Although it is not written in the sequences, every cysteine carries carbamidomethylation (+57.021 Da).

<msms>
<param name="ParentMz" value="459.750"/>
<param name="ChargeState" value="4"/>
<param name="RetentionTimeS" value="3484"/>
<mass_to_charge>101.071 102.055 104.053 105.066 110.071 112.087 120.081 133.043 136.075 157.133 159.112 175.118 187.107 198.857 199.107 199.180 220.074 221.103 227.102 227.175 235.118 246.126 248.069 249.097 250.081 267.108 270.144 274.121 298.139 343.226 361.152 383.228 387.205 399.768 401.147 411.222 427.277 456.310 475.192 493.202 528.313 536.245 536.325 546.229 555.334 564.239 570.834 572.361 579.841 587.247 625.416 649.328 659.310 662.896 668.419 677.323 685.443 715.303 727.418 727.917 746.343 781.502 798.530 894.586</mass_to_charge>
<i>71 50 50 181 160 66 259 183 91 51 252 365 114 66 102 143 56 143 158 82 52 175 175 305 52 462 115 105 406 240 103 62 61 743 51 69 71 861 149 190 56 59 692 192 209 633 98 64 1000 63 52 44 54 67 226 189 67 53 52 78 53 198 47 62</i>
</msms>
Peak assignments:
175.118,y1
572.361,y4
685.443,y5
343.226,y5^2+
798.530,y6
399.768,y6^2+
456.310,y7^2+
536.325,y8^2+
579.841,y9^2+
267.108,b2
493.202,b4
564.239,b5
677.323,b6
427.277,y3-NH3
555.334,y4-NH3
668.419,y5-NH3
781.502,y6-NH3
894.586,y7-NH3
570.834,y9-H2O^2+
662.896,y11-H2O^2+
727.418,y12-H2O^2+
249.097,b2-H2O
475.192,b4-H2O
546.229,b5-H2O
659.310,b6-H2O
746.343,b7-H2O
102.055,a1
536.245,a5
649.328,a6
199.107,internal-PE-CO
199.180,internal-LL-CO
220.074,internal-SC-CO
227.102,internal-PE
227.175,internal-LL
235.118,internal-HP
246.126,internal-CL-CO
248.069,internal-SC
274.121,internal-CL
298.139,internal-PEA
361.152,internal-LSC
387.205,internal-CLL
411.222,internal-PEAL
101.071,Q immonium
110.071,H immonium
112.087,R-NH3 immonium
133.043,C(cam) immonium
727.917,y12-H2O^2+ 13C
Best hit: EHPEALSCLLLQLRR at M+1
Estimated confidence: probable, 90%
Lower-ranked matches: nothing close
Theoretical neutral mass: 1833.9883 Da
Bond coverage: 10 of 14
Protein's organism: Homo sapiens
Measured neutral mass: 1834.971 Da (M+1 peak)
Residues the ladder does not order: E1-H2, P3-E4, Q12-R14

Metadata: The sample was prepared from Homo sapiens. Conditions of this sample: strain: HEK293; material: cells; extract: total proteome; method: SILAC labelling; fraction: 08. Enzymatic digestion was performed using trypsin. How were the ions fragmented? By HCD.